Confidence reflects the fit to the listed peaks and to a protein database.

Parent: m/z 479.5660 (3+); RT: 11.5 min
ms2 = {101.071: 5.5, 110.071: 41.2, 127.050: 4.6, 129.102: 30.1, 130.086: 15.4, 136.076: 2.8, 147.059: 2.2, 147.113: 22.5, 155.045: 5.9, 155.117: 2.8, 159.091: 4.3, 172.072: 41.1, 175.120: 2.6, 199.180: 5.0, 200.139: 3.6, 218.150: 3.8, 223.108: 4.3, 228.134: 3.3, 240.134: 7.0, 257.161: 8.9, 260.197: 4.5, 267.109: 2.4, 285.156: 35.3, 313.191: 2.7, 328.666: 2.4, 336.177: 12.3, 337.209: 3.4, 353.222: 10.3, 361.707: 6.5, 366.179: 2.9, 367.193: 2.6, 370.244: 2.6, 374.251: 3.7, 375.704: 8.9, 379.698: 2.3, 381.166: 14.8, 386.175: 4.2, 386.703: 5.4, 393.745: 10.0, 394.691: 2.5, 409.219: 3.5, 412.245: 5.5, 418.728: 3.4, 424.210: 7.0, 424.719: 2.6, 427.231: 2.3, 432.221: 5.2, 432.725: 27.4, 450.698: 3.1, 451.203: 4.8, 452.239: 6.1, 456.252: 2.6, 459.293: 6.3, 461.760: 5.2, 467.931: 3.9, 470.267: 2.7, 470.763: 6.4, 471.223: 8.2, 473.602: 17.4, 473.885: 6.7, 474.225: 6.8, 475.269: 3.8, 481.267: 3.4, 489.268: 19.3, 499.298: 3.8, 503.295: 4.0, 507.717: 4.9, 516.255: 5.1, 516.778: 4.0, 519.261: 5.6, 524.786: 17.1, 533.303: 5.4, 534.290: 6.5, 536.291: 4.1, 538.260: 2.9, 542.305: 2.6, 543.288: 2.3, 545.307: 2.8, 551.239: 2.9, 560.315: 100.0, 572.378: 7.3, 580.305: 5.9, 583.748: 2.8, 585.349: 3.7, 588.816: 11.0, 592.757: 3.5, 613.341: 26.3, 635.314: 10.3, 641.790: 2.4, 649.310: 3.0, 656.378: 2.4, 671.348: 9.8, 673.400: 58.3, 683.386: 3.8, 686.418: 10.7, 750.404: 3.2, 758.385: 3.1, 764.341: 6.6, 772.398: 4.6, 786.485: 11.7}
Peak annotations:
* 110.071 = Imm-H
* 129.102 = y1-H2O
* 130.086 = y1-NH3
* 136.076 = Imm-Y
* 147.113 = y1
* 155.117 = b1
* 200.139 = y2-H2O
* 218.150 = y2
* 285.156 = b2-NH3
* 328.666 = b5-NH3^2+
* 386.175 = b6-NH3^2+
* 394.691 = b6^2+
* 450.698 = b7-NH3^2+
* 451.203 = y8^2+
* 473.885 = precursor-NH3^3+
* 507.717 = b8-NH3^2+
* 519.261 = b4-NH3
* 536.291 = b4
* 551.239 = b9-NH3^2+
* 641.790 = y11^2+
* 649.310 = y6
* 764.341 = y7
Putative IDs:
  [Delta:H(2)C(2)]-KFYAHDENSTAK | 0.55
Observed mass: 1435.676 Da

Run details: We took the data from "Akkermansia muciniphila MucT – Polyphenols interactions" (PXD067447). Material from Akkermansia muciniphila ATCC BAA-835 was analysed. Recorded for this sample: strain: MucT (ATCC BAA-835); material: cells; medium: basal medium; treatment: vehicle control; time: 21 h. Digestion: trypsin. Precursors were fragmented using HCD; instrument: Orbitrap Exploris 480.